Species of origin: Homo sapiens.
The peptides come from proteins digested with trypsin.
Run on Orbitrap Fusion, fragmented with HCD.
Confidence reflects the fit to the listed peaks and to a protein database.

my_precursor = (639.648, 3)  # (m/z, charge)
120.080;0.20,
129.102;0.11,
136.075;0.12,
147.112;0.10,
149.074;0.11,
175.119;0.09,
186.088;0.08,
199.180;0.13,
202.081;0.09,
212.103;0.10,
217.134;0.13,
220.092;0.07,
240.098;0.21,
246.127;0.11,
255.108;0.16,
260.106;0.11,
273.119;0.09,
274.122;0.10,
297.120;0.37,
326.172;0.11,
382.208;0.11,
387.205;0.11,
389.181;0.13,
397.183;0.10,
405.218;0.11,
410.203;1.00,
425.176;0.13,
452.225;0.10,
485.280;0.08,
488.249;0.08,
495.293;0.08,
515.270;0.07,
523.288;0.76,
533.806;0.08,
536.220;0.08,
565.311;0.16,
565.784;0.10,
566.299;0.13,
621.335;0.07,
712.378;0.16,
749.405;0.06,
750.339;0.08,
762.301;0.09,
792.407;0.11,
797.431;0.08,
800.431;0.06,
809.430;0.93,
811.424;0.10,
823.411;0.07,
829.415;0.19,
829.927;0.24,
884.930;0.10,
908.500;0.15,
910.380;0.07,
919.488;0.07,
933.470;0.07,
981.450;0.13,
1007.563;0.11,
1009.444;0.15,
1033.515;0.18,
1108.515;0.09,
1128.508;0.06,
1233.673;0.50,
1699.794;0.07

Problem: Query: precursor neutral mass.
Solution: 1915.922 Da, calculated as (m/z − 1.00728) × 3.

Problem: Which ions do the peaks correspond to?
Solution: 175.119 [y(1)]; 452.225 [y(3)]; 565.311 [y(4)]; 712.378 [y(5)]; 809.430 [y(6)]; 405.218 [y(6)++]; 908.500 [y(7)]; 1007.563 [y(8)]; 1233.673 [y(10)]; 829.415 [y(14)++]; 260.106 [b(2)]; 910.380 [b(8)]; 1009.444 [b(9)]; 1108.515 [b(10)]; 792.407 [y(6)-NH3]; 884.930 [y(15)-NH3++]; 981.450 [a(9)]; 326.172 [int. PEV]; 425.176 [int. TADH]; 120.080 [immonium F]; 136.075 [immonium Y]

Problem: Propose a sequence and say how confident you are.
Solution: MQTADHPEVVPFLYNR
Match confidence: very high, 99%

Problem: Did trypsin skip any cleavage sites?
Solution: No site was missed.

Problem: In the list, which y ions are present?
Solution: y1, y3, y4, y5, y6, y7, y8, y10 and y14.

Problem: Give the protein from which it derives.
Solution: Death domain-associated protein 6 (DAXX, Q9UER7), residues 76 to 91.